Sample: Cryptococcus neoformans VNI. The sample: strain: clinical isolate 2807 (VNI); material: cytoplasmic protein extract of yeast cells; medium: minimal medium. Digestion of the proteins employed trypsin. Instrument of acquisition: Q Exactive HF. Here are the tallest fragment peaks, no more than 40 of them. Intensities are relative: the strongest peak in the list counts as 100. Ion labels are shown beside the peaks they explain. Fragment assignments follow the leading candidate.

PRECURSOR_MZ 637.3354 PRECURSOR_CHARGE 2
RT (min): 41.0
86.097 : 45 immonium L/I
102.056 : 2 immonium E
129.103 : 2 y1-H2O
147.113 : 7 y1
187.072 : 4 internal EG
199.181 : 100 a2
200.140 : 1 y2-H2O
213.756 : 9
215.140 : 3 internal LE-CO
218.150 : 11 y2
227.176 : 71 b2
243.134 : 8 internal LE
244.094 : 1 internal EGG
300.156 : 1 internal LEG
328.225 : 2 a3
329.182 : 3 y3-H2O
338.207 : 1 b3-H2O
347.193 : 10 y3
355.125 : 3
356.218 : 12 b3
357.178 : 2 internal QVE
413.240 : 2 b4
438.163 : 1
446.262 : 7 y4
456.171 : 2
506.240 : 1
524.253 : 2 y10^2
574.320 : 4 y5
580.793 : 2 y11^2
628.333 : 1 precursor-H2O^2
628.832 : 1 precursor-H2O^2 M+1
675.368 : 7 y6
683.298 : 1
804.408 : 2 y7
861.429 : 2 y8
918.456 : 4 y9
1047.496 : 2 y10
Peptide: LLEGGETQVEAK
Certainty: near certain
PTMs: none | Precursor mass error: +0.1 ppm | Explained intensity: 95% | Backbone bonds with an ion: 11 of 11 | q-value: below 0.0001 | Precursor neutral mass: 1272.656 Da | Residues whose order the peaks leave open: none